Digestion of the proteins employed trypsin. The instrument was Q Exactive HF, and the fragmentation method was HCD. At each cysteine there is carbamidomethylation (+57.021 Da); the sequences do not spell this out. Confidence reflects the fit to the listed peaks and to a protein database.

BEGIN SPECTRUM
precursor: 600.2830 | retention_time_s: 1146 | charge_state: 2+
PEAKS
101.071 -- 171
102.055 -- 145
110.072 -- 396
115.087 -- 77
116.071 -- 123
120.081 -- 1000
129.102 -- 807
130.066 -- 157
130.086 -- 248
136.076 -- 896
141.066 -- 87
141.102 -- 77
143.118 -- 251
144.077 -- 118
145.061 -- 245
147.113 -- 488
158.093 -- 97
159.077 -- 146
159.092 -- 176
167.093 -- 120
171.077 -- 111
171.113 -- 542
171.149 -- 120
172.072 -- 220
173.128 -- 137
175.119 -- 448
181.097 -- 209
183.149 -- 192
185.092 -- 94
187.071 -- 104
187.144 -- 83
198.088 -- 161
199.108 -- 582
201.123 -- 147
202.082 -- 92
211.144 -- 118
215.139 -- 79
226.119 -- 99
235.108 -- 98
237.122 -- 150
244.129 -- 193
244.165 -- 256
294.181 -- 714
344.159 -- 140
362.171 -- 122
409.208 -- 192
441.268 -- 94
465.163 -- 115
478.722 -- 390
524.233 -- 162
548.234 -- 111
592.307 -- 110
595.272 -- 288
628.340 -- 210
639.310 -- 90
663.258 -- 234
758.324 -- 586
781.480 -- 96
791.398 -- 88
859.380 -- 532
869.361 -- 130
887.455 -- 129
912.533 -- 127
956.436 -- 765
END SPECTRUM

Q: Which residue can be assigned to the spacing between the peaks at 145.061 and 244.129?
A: The gap is 99.068, which matches valine (V), residue mass 99.068.

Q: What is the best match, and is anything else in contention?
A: SGVPTYADDFK
Probability correct: 99%

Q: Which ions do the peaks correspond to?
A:
- 147.113: y1
- 294.181: y2
- 409.208: y3
- 524.233: y4
- 595.272: y5
- 859.380: y7
- 956.436: y8
- 478.722: y8++
- 145.061: b2
- 244.129: b3
- 129.102: y1-H2O
- 130.086: y1-NH3
- 226.119: b3-H2O
- 159.077: int. AD-CO
- 171.113: int. PT-CO
- 181.097: int. PT-H2O
- 187.071: int. AD
- 199.108: int. PT
- 235.108: int. YA
- 344.159: int. PTY-H2O
- 362.171: int. PTY
- 465.163: int. YADD
- 548.234: int. PTYAD
- 663.258: int. PTYADD
- 120.081: immonium F
- 136.076: immonium Y

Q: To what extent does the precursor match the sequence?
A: With a calculated m/z of 600.2826, the error comes to +0.7 ppm.

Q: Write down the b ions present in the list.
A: b2 and b3.

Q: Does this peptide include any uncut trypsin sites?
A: It has none.